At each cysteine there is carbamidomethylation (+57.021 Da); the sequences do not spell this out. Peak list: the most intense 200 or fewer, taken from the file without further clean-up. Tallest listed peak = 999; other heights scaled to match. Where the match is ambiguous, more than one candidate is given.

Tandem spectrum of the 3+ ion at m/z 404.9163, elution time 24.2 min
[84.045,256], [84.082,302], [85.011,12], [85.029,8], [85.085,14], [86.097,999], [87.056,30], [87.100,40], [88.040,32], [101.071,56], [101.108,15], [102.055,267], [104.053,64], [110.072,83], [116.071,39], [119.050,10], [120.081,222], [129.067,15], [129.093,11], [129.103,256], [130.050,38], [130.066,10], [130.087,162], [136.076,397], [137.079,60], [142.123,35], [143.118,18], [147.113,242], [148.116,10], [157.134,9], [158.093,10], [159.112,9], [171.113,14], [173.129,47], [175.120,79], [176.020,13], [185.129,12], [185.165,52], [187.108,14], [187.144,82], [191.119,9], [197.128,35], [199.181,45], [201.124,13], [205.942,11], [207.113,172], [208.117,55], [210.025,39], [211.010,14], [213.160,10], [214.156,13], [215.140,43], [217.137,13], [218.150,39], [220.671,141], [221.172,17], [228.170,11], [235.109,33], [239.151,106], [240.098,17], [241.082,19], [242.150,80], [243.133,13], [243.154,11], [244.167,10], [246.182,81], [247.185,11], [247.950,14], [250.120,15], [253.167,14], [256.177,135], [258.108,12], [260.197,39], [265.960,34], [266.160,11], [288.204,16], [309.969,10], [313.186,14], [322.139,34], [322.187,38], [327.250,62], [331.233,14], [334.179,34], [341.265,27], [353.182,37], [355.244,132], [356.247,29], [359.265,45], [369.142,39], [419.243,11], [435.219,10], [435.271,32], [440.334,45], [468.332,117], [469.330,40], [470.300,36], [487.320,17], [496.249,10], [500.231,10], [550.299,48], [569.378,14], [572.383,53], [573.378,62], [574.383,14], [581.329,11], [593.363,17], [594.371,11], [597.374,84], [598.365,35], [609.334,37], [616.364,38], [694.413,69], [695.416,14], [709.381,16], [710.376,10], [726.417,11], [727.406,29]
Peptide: VRVLEEQLVK (confident)
PTMs: none
Chemical formula: C54H97N15O16
Mass error: +2.7 ppm
Cleavages seen: 8 of 9
Taxon: Mus musculus
Precursor neutral mass: 1211.727 Da
Peaks accounted for: 84.045 is Imm-E-H2O; 84.082 is Imm-K-NH3; 85.085 is Imm-K-NH3 13C; 86.097 is Imm-L/I; 87.100 is Imm-L/I 13C; 101.071 is Imm-Q; 101.108 is Imm-K; 102.055 is Imm-E; 120.081 is b2-NH3²⁺; 129.103 is y1-H2O; 130.087 is y1-NH3; 147.113 is y1; 148.116 is y1 13C; 228.170 is y2-H2O; 239.151 is b2-NH3; 244.167 is y4²⁺; 246.182 is y2; 247.185 is y2 13C; 256.177 is b2; 327.250 is a3; 355.244 is b3; 356.247 is b3 13C; 359.265 is y3; 440.334 is a4; 468.332 is b4; 470.300 is y4-NH3; 487.320 is y4; 569.378 is a5; 597.374 is b5; 598.365 is y5-H2O; 616.364 is y5; 709.381 is b6-NH3; 726.417 is b6; 727.406 is y6-H2O

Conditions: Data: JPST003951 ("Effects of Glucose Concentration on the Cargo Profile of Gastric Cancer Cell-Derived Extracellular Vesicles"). Biological source: Mus musculus. Digestion protease: trypsin. Measured on Q Exactive.